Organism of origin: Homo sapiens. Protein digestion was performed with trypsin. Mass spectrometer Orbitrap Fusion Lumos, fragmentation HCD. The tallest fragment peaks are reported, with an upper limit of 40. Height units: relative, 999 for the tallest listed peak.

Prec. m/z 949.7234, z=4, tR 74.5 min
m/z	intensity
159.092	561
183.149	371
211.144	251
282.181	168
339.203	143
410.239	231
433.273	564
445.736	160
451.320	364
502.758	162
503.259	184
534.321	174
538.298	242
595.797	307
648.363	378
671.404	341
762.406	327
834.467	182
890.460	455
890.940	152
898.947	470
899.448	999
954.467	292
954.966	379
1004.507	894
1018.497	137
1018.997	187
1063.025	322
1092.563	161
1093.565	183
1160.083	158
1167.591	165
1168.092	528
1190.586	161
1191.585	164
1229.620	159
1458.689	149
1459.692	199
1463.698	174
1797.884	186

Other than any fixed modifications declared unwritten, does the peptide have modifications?
Yes, report a TMTpro tag on the N-terminus and a TMTpro tag on K29.

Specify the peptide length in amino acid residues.
29 residues long.

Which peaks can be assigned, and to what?
y14++ isotope at 899.448; b6 at 1004.507; b1 at 433.273; immonium W at 159.092; y14++ at 898.947; b5 at 890.460; y15-NH3++ isotope at 954.966; b3 at 648.363; internal-PI-CO at 183.149; y1 at 451.320; y3 at 671.404; b4 at 762.406; y15-NH3++ at 954.467; internal-PI at 211.144; internal-PIAQQ at 538.298; internal-QPIA at 410.239; y11 isotope at 1459.692; y16-NH3++ isotope at 1018.997; y7 isotope at 1093.565; y4 at 834.467; b2 at 534.321; internal-PIA at 282.181; y19++ at 1167.591; b7 isotope at 1191.585; b7 at 1190.586; y7 at 1092.563; y8 at 1229.620; y11 at 1458.689; internal-QPI at 339.203; y16-NH3++ at 1018.497

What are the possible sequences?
{"(+304.21)-QTNNQNWGSQPIAQQPLQGGDHSGNYGYK(+304.21)": 0.99}

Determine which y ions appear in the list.
y1, y3, y4, y7, y8, y11, y14 and y19.